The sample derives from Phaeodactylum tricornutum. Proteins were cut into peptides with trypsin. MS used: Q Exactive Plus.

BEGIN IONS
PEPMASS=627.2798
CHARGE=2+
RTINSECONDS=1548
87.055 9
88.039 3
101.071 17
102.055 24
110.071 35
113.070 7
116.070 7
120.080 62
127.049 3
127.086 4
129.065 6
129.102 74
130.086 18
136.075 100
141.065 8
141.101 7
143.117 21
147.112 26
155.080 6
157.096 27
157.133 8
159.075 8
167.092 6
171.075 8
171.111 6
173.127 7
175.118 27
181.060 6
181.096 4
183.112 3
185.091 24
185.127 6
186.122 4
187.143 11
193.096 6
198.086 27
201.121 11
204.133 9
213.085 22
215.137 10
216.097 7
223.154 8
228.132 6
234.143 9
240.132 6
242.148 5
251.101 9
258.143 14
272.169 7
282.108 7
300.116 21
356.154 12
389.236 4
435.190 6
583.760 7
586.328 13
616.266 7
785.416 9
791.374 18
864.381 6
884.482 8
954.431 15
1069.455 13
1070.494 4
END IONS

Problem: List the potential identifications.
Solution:
1. SPDYGDETLEK, 99%

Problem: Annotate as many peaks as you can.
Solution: 136.075 imm Y; 129.102 y1-H2O; 157.096 a2; 147.112 y1; 102.055 imm E; 185.091 b2; 300.116 b3; 130.086 y1-NH3; 791.374 y7; 954.431 y8; 258.143 y2-H2O; 1069.455 y9; 282.108 b3-H2O; 583.760 y10^2; 389.236 y3; 88.039 imm D

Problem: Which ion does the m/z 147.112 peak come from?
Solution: m/z 147.112 corresponds to y1, i.e. the last residue (K), charge 1+.

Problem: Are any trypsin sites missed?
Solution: Count: 0.

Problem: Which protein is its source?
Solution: Orotidine 5'-phosphate decarboxylase (UMPS, A0A6G8D8D3), residues 498 to 508; number of other genes with the same peptide: 1.